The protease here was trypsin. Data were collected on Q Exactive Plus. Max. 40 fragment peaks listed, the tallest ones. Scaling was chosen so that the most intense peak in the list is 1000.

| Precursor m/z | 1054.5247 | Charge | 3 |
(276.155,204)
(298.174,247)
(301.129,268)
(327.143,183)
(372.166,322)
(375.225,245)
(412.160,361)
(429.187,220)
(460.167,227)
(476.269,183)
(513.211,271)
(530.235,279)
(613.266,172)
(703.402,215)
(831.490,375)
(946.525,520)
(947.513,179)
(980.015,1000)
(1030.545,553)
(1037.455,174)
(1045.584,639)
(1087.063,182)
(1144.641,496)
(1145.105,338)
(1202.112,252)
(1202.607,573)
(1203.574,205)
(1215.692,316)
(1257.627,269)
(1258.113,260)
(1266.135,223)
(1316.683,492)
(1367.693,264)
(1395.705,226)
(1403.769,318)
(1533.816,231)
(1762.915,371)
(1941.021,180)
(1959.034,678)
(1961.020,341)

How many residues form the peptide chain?
It has 29 residues.

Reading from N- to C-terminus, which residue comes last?
Lysine, symbol K.

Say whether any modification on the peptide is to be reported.
No modifications to list.

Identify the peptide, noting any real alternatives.
ANWGTTQDDITPVTEESTAVVDKNLTVEK
Est. probability: 99%

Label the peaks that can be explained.
y18++ = 980.015 | y18+ = 1959.034 | y9+ = 1045.584 | y22++ 13C = 1202.607 | y19++ = 1030.545 | y8+ = 946.525 | y10+ = 1144.641 | y24++ = 1316.683 | y7+ = 831.490 | y16+ = 1762.915 | b4-NH3+ = 412.160 | b3+ = 372.166 | y13+ = 1403.769 | y11+ = 1215.692 | b5+ = 530.235 | b5-NH3+ = 513.211 | y23-NH3++ = 1257.627 | internal NW = 301.129 | y22++ = 1202.112 | internal TPV = 298.174 | y3+ = 375.225 | internal TQDD = 460.167 | y26++ = 1395.705 | y23++ = 1266.135 | b4+ = 429.187 | y6+ = 703.402 | y2+ = 276.155 | y4+ = 476.269 | y20++ = 1087.063 | y18-H2O+ = 1941.021 | b6-H2O+ = 613.266

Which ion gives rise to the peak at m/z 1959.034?
At m/z 1959.034 the ion is y18+, which denotes the last 18 residues (PVTEESTAVVDKNLTVEK), charge 1+.

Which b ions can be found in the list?
b3, b4 and b5.

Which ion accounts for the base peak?
m/z 980.015 is y18++: the last 18 residues (PVTEESTAVVDKNLTVEK), charge 2+.